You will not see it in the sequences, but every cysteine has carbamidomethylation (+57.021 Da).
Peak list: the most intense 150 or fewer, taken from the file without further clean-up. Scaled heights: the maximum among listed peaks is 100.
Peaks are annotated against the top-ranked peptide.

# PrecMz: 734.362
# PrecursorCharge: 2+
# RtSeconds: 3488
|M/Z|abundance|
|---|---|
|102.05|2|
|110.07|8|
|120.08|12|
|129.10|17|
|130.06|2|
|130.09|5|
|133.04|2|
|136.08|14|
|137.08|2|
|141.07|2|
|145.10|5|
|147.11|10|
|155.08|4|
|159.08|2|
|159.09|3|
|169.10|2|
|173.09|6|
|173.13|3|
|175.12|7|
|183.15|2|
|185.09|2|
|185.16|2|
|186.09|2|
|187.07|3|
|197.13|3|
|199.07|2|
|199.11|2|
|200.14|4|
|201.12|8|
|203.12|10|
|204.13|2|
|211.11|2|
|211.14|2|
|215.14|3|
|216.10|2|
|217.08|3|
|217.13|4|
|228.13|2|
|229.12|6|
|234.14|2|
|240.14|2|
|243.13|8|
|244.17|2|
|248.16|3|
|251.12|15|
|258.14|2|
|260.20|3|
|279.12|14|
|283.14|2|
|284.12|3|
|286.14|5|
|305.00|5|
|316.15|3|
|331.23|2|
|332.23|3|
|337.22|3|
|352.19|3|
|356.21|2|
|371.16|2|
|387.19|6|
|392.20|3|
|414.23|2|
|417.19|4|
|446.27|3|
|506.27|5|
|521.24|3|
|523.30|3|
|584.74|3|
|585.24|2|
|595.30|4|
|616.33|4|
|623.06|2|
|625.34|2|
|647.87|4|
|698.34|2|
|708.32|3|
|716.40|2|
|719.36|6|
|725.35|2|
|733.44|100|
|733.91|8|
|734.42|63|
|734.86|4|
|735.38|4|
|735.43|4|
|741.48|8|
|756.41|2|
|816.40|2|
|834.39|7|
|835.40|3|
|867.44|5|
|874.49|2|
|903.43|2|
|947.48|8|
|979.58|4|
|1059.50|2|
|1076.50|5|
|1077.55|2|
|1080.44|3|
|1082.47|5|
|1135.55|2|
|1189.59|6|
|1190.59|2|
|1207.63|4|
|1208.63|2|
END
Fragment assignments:
m/z 147.11: y1
m/z 204.13: y2
m/z 332.23: y3
m/z 446.27: y4
m/z 719.36: y7
m/z 834.39: y8
m/z 947.48: y9
m/z 1076.50: y10
m/z 1189.59: y11
m/z 595.30: y11++
m/z 279.12: b2
m/z 392.20: b3
m/z 521.24: b4
m/z 129.10: y1-H2O
m/z 130.09: y1-NH3
m/z 816.40: y8-H2O
m/z 1059.50: y10-NH3
m/z 251.12: a2
m/z 725.35: p-H2O++
m/z 286.14: int(LDG)
m/z 387.19: int(LDGT)
m/z 102.05: immonium E
m/z 120.08: immonium F
m/z 835.40: y8 M+1
m/z 1190.59: y11 M+1
Plausible peptides:
  FMIELDGTDNKGK: 0.99
Modifications: none
Calculated mass: 1466.7075 Da
Backbone bonds with an ion: 9 of 12
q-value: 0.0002
Observed mass: 1466.709 Da

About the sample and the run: Cleavage enzyme: trypsin. Instrument: Q Exactive HF-X (fragmentation by HCD).